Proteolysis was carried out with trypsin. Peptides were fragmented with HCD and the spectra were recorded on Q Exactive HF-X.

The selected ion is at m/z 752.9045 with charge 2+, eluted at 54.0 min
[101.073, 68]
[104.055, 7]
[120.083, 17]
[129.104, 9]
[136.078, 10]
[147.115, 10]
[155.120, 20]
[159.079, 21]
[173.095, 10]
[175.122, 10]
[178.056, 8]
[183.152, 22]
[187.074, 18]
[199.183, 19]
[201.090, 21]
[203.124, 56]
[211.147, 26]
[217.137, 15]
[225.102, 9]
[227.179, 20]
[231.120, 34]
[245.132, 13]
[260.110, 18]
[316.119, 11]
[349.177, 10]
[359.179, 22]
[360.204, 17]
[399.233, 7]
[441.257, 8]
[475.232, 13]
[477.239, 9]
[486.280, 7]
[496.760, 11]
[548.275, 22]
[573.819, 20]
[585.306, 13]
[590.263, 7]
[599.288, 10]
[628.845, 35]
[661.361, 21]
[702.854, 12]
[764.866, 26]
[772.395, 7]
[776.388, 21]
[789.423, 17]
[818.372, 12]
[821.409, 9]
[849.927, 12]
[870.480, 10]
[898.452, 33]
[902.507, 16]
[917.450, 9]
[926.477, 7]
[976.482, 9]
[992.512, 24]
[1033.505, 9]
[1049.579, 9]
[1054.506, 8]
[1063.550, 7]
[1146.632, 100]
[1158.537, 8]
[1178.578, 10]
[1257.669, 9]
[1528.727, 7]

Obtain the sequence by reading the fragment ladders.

At charge 2+, a precursor m/z of 752.9045 gives a neutral mass of 1503.794 Da.

y ions in order from the C-terminus, measured from water plus a proton (19.018):
y1 147.115: +128.097 = K
y3 349.177: +202.062 = maybe A + M, or D + S; order not shown
y4 477.239: +128.062 = Q
y5 548.275: +71.036 = A
y6 661.361: +113.086 = L/I
y7 789.423: +128.062 = Q
y8 902.507: +113.084 = L/I
y9 1049.579: +147.072 = F
y10 1146.632: +97.053 = P
From the end of the y ladder to the whole peptide (MH+): 358.17 = a gap that this step does not resolve

Reading from the N-terminal end, the b series starts at a proton (1.007):
b2 231.120: +230.113 = maybe M + V; order not shown
b3 359.179: +128.059 = Q

What the steps support is [gap 230.113]QPFLQLAQ[gap 202.062]K; they leave the rest open. Each L may be isoleucine.

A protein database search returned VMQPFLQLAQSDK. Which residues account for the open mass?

230.113 = VM (calculated 230.109)
202.062 = SD (calculated 202.059)
Total: 1503.776 Da calculated, 1503.794 Da from the precursor.

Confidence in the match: very high, 99%
Marked peaks:
1146.632  y10
101.073  Imm-Q
203.124  a2
628.845  y11-H2O++
231.120  b2
359.179  b3
548.275  y5
661.361  y6
573.819  y10++
789.423  y7
120.083  Imm-F
902.507  y8
349.177  y3
147.115  y1
477.239  y4
1257.669  y11-NH3
1049.579  y9
129.104  y1-H2O
104.055  Imm-M
486.280  internal-QPFL
772.395  y7-NH3
Probably co-isolated: DAEIRPGSM[+15.9949]GQPLLPEFTHVIDDNGQR/4 at m/z 752.88, with y1 175.122, b2 187.074, b3 316.119, y3 360.204, b5 585.306, b11 1158.537